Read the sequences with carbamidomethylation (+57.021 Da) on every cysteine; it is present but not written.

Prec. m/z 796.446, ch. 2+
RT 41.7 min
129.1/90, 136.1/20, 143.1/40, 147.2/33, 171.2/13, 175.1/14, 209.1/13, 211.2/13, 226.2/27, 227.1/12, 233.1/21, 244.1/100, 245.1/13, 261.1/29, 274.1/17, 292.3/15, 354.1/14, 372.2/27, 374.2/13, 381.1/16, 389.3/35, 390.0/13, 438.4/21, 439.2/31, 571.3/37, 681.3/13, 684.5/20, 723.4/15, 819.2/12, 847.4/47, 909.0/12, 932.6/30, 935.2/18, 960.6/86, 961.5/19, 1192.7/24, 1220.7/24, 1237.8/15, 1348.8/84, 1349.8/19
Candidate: ARVEDIYLPYKPK (near certain)
Elemental formula: C75H118N18O20; Matched intensity: 66%; Bonds covered: 7 of 12; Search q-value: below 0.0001; Stretches of unproven order: A1-D5, P9-Y10
Peak identities:
129.1/90 <y1-H2O>, 136.1/20 <immonium Y>, 143.1/40 <unassigned>, 147.2/33 <y1>, 171.2/13 <unassigned>, 175.1/14 <unassigned>, 209.1/13 <unassigned>, 211.2/13 <b2-NH3>, 226.2/27 <y2-H2O>, 227.1/12 <unassigned>, 233.1/21 <unassigned>, 244.1/100 <y2>, 245.1/13 <unassigned>, 261.1/29 <unassigned>, 274.1/17 <unassigned>, 292.3/15 <unassigned>, 354.1/14 <unassigned>, 372.2/27 <y3>, 374.2/13 <unassigned>, 381.1/16 <unassigned>, 389.3/35 <unassigned>, 390.0/13 <unassigned>, 438.4/21 <unassigned>, 439.2/31 <b4-NH3>, 571.3/37 <b5>, 681.3/13 <unassigned>, 684.5/20 <b6>, 723.4/15 <unassigned>, 819.2/12 <unassigned>, 847.4/47 <b7>, 909.0/12 <unassigned>, 932.6/30 <a8>, 935.2/18 <unassigned>, 960.6/86 <b8>, 961.5/19 <b8 M+1>, 1192.7/24 <a10>, 1220.7/24 <b10>, 1237.8/15 <unassigned>, 1348.8/84 <b11>, 1349.8/19 <b11 M+1>

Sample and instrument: Material from Mycolicibacterium smegmatis was analysed. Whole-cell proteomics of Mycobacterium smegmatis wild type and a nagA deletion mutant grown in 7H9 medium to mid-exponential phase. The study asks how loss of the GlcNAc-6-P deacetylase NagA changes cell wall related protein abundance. Recorded for this sample: material: whole cells; medium: Middlebrook 7H9; time: mid-exponential phase (OD600 0.8); genotype: wild type. Protease for the digest: trypsin. Recorded on Orbitrap Fusion. Expect fragment mass errors of up to 0.5 m/z.